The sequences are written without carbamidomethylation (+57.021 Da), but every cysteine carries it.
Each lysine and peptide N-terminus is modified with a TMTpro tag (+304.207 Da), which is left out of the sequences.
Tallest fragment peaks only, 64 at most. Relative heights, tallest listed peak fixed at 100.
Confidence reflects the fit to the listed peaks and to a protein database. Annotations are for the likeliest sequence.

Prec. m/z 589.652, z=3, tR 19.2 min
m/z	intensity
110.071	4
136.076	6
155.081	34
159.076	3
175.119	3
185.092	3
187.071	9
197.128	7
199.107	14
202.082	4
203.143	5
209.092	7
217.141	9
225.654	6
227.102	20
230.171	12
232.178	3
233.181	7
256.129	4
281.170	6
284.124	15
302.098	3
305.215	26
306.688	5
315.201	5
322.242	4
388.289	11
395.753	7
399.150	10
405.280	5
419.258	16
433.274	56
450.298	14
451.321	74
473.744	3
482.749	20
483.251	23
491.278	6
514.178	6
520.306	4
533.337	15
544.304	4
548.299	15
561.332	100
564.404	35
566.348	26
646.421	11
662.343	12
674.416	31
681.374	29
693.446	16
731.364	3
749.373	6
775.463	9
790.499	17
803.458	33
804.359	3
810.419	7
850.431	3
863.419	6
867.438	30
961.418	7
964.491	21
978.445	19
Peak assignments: 451.321 y1+ +K, 566.348 y2+ +D, 681.374 y3+ +D, 810.419 y4+ +E, 867.438 y5+ +G, 964.491 y6+ +P, 482.749 y6++, 433.274 b1+ +Q, 561.332 b2+ +Q, 674.416 b3+ +I, 803.458 b4+ +E, 473.744 y6-H2O++, 544.304 b2-NH3+, 405.280 a1+, 533.337 a2+, 646.421 a3+, 775.463 a4+, 155.081 PG internal, 159.076 GE-CO internal, 187.071 GE internal, 199.107 EP-CO internal, 209.092 EP-H2O internal, 227.102 EP internal, 284.124 EPG internal, 302.098 GED internal, 399.150 PGED internal, 514.178 PGEDD internal, 305.215 intact tag, 483.251 y6++ M+1
Match: QQIEPGEDDK (near certain)
Formula: C63[13C]14H125N15[15N]4O27
Monoisotopic mass: 1765.9343 Da
Explained intensity: 69%
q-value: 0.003

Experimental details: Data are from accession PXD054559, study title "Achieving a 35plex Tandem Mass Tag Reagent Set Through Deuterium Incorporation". Species: Homo sapiens. Recorded for this sample: material: cells. Enzyme: trypsin. The fragments were produced by HCD.